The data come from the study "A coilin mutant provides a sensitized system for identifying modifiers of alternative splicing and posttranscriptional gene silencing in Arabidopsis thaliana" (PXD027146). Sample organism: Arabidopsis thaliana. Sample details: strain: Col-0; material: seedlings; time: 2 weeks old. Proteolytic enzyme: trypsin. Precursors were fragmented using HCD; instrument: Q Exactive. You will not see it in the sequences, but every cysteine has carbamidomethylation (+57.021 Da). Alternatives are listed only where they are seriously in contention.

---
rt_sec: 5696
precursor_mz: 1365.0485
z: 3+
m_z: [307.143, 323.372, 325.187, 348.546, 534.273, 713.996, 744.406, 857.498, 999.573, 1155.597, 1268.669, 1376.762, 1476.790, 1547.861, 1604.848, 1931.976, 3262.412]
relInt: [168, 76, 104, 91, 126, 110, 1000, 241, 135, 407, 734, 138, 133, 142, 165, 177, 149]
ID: AESDLRQLLEIPSEYSVLFLQGGATTQFAALPLNLCK, highly likely
Molecular formula: C184H294N46O57S
Calculated monoisotopic mass: 4092.1242 Da
Intensity explained: 78%
Stretches of unproven order: A1-E10, P12-G22, G23-A24, T25-F28, P32-L33, N34-L35, C36-K37
Peaks accounted for: 307.14 -> y2, 325.19 -> int PLN, 534.27 -> y4, 744.41 -> y6, 857.50 -> y7, 999.57 -> y9, 1155.60 -> b10, 1268.67 -> b11, 1476.79 -> y13, 1604.85 -> y15